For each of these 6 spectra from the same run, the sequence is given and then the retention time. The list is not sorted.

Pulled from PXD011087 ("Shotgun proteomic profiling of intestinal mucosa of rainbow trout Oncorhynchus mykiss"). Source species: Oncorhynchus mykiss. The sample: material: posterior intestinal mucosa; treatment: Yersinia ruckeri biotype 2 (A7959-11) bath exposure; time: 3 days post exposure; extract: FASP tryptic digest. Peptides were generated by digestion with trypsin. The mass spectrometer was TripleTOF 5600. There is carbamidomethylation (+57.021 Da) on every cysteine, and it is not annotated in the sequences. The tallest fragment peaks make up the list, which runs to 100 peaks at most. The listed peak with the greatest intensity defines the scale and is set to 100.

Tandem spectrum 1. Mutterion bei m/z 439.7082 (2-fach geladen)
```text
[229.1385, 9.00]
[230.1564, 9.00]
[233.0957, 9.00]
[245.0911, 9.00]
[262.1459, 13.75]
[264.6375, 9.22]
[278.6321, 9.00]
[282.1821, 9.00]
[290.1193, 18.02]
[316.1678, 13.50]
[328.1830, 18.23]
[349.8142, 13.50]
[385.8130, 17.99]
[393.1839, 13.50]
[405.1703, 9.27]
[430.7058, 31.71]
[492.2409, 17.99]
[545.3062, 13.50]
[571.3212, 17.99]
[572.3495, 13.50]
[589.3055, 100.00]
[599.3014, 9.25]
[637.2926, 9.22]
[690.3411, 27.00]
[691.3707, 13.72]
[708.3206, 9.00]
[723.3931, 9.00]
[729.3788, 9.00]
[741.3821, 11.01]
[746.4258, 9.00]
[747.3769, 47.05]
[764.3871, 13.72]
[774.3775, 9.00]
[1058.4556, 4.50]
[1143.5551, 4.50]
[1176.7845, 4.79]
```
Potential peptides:
1. MGTPVMDK, 0.99
Interpreted peaks: y3+ (393.18), y5+ (589.31), y7+ (747.38), b3+ (290.12), parent-H2O++ (430.71)
Elution time: 27.0 minutes

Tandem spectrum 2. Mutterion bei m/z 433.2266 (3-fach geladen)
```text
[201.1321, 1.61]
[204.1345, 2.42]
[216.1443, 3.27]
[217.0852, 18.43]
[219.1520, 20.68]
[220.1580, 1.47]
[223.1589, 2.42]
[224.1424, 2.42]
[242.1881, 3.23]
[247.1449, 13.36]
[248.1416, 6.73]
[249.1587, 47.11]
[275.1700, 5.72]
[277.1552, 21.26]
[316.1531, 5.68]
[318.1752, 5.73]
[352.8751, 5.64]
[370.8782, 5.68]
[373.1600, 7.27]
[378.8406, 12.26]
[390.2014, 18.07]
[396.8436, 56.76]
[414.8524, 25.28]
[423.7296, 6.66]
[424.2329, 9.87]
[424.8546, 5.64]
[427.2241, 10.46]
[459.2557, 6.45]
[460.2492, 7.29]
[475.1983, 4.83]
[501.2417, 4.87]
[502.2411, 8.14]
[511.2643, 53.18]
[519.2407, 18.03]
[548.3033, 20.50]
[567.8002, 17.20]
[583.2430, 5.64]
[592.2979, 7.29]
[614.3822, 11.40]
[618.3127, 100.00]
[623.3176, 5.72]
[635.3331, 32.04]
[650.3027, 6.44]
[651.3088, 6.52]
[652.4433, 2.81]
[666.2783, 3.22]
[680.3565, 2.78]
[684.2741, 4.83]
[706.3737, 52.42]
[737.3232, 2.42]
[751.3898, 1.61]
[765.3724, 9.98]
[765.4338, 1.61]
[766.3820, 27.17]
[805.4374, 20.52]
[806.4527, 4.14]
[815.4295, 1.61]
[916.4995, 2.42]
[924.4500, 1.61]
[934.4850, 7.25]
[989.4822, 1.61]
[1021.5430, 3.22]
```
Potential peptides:
1. YLSEVASGESKK, 0.99
Interpreted peaks: y5+ (548.30), y6+ (635.33), y6++ (318.18), y7+ (706.37), y8+ (805.44), y9+ (934.49), y10++ (511.26), y11++ (567.80), b2+ (277.16), b5+ (592.30), y6-NH3+ (618.31), a2+ (249.16), parent-H2O+++ (427.22), int(SEV) (316.15)
Elution time: 23.4 minutes

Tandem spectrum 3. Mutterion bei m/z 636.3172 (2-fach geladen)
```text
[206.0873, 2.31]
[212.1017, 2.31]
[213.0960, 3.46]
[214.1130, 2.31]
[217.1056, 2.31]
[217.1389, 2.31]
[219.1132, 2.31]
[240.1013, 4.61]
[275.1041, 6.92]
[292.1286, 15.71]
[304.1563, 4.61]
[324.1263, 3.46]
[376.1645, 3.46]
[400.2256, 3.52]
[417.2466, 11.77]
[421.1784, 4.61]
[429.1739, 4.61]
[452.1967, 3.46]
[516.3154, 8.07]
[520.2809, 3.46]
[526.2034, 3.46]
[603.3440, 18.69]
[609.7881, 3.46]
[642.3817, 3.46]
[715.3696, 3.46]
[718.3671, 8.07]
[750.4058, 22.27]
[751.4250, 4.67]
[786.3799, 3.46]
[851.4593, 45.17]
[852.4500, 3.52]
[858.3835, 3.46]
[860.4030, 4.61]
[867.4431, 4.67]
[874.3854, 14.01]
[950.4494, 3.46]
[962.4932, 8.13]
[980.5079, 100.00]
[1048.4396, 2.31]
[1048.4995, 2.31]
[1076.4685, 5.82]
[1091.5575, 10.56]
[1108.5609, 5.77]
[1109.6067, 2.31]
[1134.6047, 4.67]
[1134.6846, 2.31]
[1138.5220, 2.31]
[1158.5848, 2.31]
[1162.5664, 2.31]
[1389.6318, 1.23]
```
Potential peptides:
1. YQETFSVIER, 0.99
Interpreted peaks: y2+ (304.16), y3+ (417.25), y4+ (516.32), y5+ (603.34), y6+ (750.41), y7+ (851.46), y8+ (980.51), y9+ (1108.56), b2+ (292.13), b3+ (421.18), y3-NH3+ (400.23), y8-H2O+ (962.49), y9-NH3+ (1091.56), b2-NH3+ (275.10), b8-H2O+ (950.45)
Elution time: 48.9 minutes

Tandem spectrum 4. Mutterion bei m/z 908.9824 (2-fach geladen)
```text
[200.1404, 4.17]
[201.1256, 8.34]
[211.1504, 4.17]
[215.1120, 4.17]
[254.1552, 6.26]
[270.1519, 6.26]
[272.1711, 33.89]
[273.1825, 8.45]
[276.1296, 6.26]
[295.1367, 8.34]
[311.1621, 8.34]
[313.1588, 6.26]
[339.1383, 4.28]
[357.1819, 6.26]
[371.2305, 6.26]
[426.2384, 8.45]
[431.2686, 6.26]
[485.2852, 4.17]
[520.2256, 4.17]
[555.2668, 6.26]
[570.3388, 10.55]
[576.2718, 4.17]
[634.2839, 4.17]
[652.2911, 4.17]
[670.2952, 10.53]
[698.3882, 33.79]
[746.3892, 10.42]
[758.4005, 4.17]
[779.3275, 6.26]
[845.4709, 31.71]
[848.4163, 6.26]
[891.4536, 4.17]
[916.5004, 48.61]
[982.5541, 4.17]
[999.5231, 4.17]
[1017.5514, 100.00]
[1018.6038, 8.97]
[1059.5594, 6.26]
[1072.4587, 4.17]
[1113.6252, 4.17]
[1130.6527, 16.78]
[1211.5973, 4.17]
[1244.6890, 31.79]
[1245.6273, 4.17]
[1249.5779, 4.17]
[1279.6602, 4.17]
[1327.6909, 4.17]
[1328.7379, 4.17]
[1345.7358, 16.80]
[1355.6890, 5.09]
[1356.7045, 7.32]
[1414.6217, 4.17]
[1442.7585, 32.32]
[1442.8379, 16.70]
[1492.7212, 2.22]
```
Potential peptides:
1. LSSSPTNLTAFQQAVPR, 0.99
Interpreted peaks: y2+ (272.17), y5+ (570.34), y6+ (698.39), y7+ (845.47), y8+ (916.50), y9+ (1017.55), y10+ (1130.65), y11+ (1244.69), y12+ (1345.74), y13+ (1442.76), b2+ (201.13), y9-H2O+ (999.52), y10-NH3+ (1113.63), y12-H2O+ (1327.69), b4-H2O+ (357.18), b6-H2O+ (555.27), b7-NH3+ (670.30), int(PTNL) (426.24)
Elution time: 57.6 minutes

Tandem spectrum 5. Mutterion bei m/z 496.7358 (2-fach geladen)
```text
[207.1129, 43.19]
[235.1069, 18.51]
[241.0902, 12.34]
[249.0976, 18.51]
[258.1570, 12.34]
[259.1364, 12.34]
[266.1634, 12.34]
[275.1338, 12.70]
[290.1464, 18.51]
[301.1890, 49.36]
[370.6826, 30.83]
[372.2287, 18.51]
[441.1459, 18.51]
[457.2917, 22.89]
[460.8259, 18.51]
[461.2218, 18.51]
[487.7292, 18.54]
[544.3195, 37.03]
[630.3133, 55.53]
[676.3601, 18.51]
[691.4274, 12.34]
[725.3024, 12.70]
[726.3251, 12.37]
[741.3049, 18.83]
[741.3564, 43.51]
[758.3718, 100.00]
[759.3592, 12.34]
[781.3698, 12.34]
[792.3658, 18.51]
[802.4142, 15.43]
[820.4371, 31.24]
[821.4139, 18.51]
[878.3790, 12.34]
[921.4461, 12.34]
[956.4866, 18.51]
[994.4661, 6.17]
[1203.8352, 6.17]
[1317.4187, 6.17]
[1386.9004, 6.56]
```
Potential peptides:
1. AYQEEAPGK, 0.99
Interpreted peaks: y3+ (301.19), y4+ (372.23), y6+ (630.31), y7+ (758.37), y8++ (461.22), b2+ (235.11), y7-H2O++ (370.68), a2+ (207.11)
Elution time: 16.6 minutes

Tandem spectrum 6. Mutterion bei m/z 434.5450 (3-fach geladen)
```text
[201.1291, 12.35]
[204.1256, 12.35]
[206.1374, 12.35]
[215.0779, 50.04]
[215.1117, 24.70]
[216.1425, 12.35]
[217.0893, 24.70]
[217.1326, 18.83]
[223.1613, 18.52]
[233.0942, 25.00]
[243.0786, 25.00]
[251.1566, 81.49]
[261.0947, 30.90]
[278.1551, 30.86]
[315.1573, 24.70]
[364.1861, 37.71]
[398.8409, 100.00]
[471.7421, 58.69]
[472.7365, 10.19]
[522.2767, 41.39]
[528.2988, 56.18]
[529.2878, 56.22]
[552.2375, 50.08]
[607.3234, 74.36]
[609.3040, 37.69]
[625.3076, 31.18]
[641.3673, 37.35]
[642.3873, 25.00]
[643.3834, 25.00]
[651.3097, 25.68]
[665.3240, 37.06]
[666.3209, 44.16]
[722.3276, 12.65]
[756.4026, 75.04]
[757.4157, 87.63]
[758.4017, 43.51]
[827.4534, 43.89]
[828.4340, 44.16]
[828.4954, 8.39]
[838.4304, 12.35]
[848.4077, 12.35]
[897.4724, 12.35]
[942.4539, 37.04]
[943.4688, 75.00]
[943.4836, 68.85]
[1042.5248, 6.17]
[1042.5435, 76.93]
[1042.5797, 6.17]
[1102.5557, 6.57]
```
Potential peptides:
1. EMVDADIHLMK, 0.99
Interpreted peaks: y2+ (278.16), y4+ (528.30), y6+ (756.40), y7+ (827.45), y8+ (942.45), y8++ (471.74), b2+ (261.09), b2-H2O+ (243.08), a2+ (233.09)
Elution time: 47.9 minutes